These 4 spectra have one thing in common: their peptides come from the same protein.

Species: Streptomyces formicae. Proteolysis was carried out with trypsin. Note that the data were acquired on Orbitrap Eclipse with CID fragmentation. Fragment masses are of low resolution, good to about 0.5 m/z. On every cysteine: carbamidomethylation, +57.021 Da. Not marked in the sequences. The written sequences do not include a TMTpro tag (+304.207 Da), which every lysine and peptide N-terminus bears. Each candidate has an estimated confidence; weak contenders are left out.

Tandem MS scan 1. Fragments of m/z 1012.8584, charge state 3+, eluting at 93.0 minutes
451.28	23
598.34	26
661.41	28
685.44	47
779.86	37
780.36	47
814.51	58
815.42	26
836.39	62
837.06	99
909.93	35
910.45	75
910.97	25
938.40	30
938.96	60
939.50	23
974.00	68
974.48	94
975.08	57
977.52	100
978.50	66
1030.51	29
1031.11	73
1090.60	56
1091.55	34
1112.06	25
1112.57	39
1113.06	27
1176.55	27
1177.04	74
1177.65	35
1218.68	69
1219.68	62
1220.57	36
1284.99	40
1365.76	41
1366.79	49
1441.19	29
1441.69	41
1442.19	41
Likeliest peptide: VEGAPVSTCHSELFGALYESFK [confident]
Fragment matches:
451.28	23	y1
598.34	26	y2
661.41	28	b4
685.44	47	y3
779.86	37	?
780.36	47	b12++
814.51	58	y4
815.42	26	y4 iso1
836.39	62	b13++
837.06	99	?
909.93	35	?
910.45	75	b14++
910.97	25	?
938.40	30	?
938.96	60	b15++
939.50	23	?
974.00	68	?
974.48	94	b16++
975.08	57	?
977.52	100	y5
978.50	66	y5 iso1
1030.51	29	b17++
1031.11	73	?
1090.60	56	y6
1091.55	34	y6 iso1
1112.06	25	b18++
1112.57	39	?
1113.06	27	?
1176.55	27	?
1177.04	74	b19++
1177.65	35	?
1218.68	69	y8
1219.68	62	y8 iso1
1220.57	36	?
1284.99	40	?
1365.76	41	y9
1366.79	49	?
1441.19	29	?
1441.69	41	?
1442.19	41	?

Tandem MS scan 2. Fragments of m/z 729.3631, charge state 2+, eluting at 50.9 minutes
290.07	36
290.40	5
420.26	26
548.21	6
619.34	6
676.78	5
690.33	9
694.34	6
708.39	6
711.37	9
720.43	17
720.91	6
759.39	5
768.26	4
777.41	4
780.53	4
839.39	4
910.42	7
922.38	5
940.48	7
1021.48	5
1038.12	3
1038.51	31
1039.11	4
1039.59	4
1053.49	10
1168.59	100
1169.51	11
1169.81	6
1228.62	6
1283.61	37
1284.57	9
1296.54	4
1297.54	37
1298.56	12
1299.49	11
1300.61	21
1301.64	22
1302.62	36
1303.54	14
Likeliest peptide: DQAASYLDDR [confident]
Fragment matches:
290.07	36	y2
290.40	5	?
420.26	26	b1
548.21	6	b2
619.34	6	b3
676.78	5	?
690.33	9	b4
694.34	6	?
708.39	6	?
711.37	9	?
720.43	17	parent-H2O++
720.91	6	?
759.39	5	b5-H2O
768.26	4	y6
777.41	4	b5
780.53	4	?
839.39	4	y7
910.42	7	y8
922.38	5	b6-H2O
940.48	7	b6
1021.48	5	y9-NH3
1038.12	3	?
1038.51	31	y9
1039.11	4	?
1039.59	4	?
1053.49	10	b7
1168.59	100	b8
1169.51	11	b8 iso1
1169.81	6	?
1228.62	6	?
1283.61	37	b9
1284.57	9	b9 iso1
1296.54	4	?
1297.54	37	?
1298.56	12	?
1299.49	11	?
1300.61	21	?
1301.64	22	?
1302.62	36	?
1303.54	14	?

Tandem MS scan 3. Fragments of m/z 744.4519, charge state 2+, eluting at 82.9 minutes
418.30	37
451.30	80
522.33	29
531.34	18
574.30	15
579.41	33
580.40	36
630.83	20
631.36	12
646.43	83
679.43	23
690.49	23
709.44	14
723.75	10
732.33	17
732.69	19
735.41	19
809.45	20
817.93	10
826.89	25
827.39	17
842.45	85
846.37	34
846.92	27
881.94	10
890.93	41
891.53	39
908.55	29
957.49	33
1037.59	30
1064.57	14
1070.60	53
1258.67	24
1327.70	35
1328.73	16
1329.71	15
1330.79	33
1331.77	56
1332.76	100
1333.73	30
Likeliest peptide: LLDYVEK [confident]
Fragment matches:
418.30	37	b1
451.30	80	y1
522.33	29	?
531.34	18	b2
574.30	15	?
579.41	33	?
580.40	36	y2
630.83	20	?
631.36	12	?
646.43	83	b3
679.43	23	y3
690.49	23	?
709.44	14	?
723.75	10	?
732.33	17	?
732.69	19	?
735.41	19	parent-H2O++
809.45	20	b4
817.93	10	?
826.89	25	?
827.39	17	?
842.45	85	y4
846.37	34	?
846.92	27	?
881.94	10	?
890.93	41	?
891.53	39	?
908.55	29	b5
957.49	33	y5
1037.59	30	b6
1064.57	14	?
1070.60	53	y6
1258.67	24	?
1327.70	35	?
1328.73	16	?
1329.71	15	?
1330.79	33	?
1331.77	56	?
1332.76	100	?
1333.73	30	?

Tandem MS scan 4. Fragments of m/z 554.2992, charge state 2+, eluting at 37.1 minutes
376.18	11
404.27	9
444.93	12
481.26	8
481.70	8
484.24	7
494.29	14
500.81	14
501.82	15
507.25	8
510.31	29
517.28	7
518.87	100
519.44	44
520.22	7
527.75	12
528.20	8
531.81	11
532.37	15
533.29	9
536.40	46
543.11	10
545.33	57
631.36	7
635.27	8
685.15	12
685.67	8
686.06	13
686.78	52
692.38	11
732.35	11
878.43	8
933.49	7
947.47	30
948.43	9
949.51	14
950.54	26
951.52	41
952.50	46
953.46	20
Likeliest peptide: AMGAGPSGR [confident]
Fragment matches:
376.18	11	b1
404.27	9	?
444.93	12	?
481.26	8	?
481.70	8	?
484.24	7	?
494.29	14	?
500.81	14	?
501.82	15	?
507.25	8	b2
510.31	29	?
517.28	7	?
518.87	100	?
519.44	44	?
520.22	7	?
527.75	12	?
528.20	8	?
531.81	11	?
532.37	15	?
533.29	9	?
536.40	46	a3
543.11	10	?
545.33	57	parent-H2O++
631.36	7	?
635.27	8	b4
685.15	12	?
685.67	8	?
686.06	13	?
686.78	52	?
692.38	11	b5
732.35	11	y8
878.43	8	?
933.49	7	b8
947.47	30	?
948.43	9	?
949.51	14	?
950.54	26	?
951.52	41	?
952.50	46	?
953.46	20	?

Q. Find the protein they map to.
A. Uncharacterized protein (KY5_4213, A0A291QBZ8).

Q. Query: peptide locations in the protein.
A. AMGAGPSGR (100-108), DQAASYLDDR (191-200), LLDYVEK (340-346), VEGAPVSTCHSELFGALYESFK (436-457).

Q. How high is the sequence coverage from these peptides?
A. Sequence coverage is 7% (48 of 720 residues).